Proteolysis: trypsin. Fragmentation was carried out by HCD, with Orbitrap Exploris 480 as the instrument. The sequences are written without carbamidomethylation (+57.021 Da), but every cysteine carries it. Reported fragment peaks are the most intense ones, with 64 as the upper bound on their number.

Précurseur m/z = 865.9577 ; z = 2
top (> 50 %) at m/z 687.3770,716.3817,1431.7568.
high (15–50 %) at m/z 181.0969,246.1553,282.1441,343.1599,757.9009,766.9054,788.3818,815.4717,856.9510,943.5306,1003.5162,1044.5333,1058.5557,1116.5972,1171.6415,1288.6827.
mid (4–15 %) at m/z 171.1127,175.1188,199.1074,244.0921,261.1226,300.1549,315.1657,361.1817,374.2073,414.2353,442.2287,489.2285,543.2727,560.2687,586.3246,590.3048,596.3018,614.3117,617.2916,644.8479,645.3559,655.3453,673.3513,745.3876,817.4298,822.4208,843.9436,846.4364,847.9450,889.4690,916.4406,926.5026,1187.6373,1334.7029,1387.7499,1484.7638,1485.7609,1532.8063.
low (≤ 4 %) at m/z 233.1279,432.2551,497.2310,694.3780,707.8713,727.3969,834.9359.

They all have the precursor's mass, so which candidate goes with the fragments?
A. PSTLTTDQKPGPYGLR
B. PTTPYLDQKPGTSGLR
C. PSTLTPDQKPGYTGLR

Candidate B. Matched b and y ions by option: 2 for A, 21 for B and 2 for C.

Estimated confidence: 99%
Fragment annotation:
175.1188,y1
432.2551,y4
687.3770,y7
815.4717,y8
943.5306,y9
1058.5557,y10
1171.6415,y11
586.3246,y11^2
1334.7029,y12
1431.7568,y13
716.3817,y13^2
1532.8063,y14
766.9054,y14^2
817.4298,y15^2
199.1074,b2
300.1549,b3
560.2687,b5
673.3513,b6
788.3818,b7
916.4406,b8
1044.5333,b9
926.5026,y9-17
707.8713,y13-17^2
757.9009,y14-18^2
181.0969,b2-18
282.1441,b3-18
655.3453,b6-18
171.1127,a2
645.3559,a6
856.9510,prec-18^2
233.1279,int(PY-28)
244.0921,int(DQ)
261.1226,int(PY)
343.1599,int(PGTS)
374.2073,int(PYL)
617.2916,int(PYLDQ)
745.3876,int(PYLDQK)